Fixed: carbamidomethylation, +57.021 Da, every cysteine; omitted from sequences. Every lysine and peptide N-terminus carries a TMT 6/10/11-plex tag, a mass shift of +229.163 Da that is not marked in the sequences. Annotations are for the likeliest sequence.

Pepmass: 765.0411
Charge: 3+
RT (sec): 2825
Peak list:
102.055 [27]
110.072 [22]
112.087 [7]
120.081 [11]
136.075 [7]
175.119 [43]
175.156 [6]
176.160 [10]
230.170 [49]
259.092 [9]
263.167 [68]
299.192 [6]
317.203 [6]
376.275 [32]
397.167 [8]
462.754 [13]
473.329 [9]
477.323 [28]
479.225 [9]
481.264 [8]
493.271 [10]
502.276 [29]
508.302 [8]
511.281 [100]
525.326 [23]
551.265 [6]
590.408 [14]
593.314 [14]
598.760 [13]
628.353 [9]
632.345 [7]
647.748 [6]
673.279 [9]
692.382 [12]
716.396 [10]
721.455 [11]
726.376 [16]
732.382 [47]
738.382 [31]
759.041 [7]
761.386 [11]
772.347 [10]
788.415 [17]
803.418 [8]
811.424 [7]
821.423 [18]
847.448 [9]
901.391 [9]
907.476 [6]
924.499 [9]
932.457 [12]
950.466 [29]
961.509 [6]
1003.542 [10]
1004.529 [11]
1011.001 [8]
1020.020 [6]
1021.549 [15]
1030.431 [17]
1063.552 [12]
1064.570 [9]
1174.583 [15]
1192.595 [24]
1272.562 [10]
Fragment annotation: 175.12 is y1+ +R, 525.33 is y4+ +PPR, 263.17 is y4++, 924.50 is y8+, 462.75 is y8++, 1021.55 is y9+ +P, 511.28 is y9++, 632.35 is y11++ +IE, 761.39 is y13++ +EE, 397.17 is b1+ +S[+79.9663], 673.28 is b3+ +FE, 772.35 is b4+ +V, 901.39 is b5+ +E, 1030.43 is b6+ +E, 1272.56 is b8+ +IE, 508.30 is y4-NH3+, 907.48 is y8-NH3+, 1003.54 is y9-H2O+, 1004.53 is y9-NH3+, 502.28 is y9-H2O++, 803.42 is b5-H3PO4+, 932.46 is b6-H3PO4+, 1174.58 is b8-H3PO4+, 732.38 is parent-H3PO4+++, 759.04 is parent-H2O+++, 259.09 is int(EE), 102.06 is Imm-E, 112.09 is Imm-R-NH3, 120.08 is Imm-F, 230.17 is cleaved tag
What it could be:
#1 S[+79.9663]FEVEEIEPPNSTPPRR: 0.99
Mods: phosphorylation on S1
Chemical formula: C94[13C]4H155N25[15N]O35P
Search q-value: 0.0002
Protein: Septin-9 (Septin9, Q80UG5)
Measured neutral mass: 2292.101 Da
Order taken from the database: F2-E3, I7-E8, P10-T13, P14-R16

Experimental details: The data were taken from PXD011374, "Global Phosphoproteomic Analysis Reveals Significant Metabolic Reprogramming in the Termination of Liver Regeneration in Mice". Sample organism: Mus musculus. Sample details: material: liver; extract: phosphopeptides (IMAC enrichment). For digestion, trypsin was used. Instrument and fragmentation method: Q Exactive Plus, HCD.